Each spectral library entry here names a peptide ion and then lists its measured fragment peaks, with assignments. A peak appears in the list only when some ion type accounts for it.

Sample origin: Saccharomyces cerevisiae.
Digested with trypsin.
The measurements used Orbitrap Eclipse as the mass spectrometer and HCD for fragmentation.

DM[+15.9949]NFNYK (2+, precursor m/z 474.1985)
199.07,"28" (b2-CH4SO)
263.07,"30" (b2)
310.18,"51" (y2)
407.19,"23" (y3-NH3)
424.22,"42" (y3)
571.29,"61" (y4)
668.30,"30" (y5-NH3)
685.33,"100" (y5)
Assignment confidence: 99%

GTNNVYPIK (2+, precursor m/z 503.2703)
159.08,"10" (b2)
183.15,"12" (internal-PI-CO)
211.14,"8" (internal-PI)
216.10,"7" (internal-TN)
229.09,"13" (internal-NN)
255.11,"7" (b3-H2O)
260.20,"13" (y2)
261.12,"6" (internal-YP)
328.16,"11" (internal-NNV)
357.25,"100" (y3)
370.13,"8" (b4-NH3)
387.16,"5" (b4)
458.23,"6" (a5)
469.21,"12" (b5-NH3)
486.23,"9" (b5)
494.26,"12" (p-H2O++)
520.31,"78" (y4)
619.38,"21" (y5)
631.28,"5" (b6-H2O)
716.40,"7" (y6-NH3)
733.42,"30" (y6)
830.43,"14" (y7-NH3)
847.47,"42" (y7)
Assignment confidence: 99%

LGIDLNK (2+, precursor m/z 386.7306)
171.11,"17" (b2)
244.13,"13" (y2-NH3)
261.15,"42" (y2)
286.14,"28" (internal-GID)
357.21,"4" (y3-NH3)
374.24,"24" (y3)
399.22,"11" (b4)
489.27,"44" (y4)
602.35,"19" (y5)
659.37,"100" (y6)
Assignment confidence: 99%

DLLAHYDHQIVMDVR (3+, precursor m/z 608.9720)
201.12,"60" (a2)
209.10,"9" (internal-AH)
229.12,"34" (b2)
274.19,"100" (y2)
520.25,"14" (y4)
547.26,"39" (b9++)
603.80,"11" (b10++)
619.32,"39" (y5)
638.31,"13" (y10++)
706.84,"30" (y11++)
732.40,"22" (y6)
742.36,"23" (y12++)
860.48,"14" (y7)
1275.64,"12" (y10)
Assignment confidence: 99%

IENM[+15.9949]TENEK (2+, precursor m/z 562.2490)
215.14,"76" (a2)
243.13,"47" (b2)
441.18,"27" (y7++)
620.28,"25" (y5)
767.32,"27" (y6)
881.36,"100" (y7)
1010.40,"59" (y8)
1011.40,"61" (y8 isotope)
Assignment confidence: 99%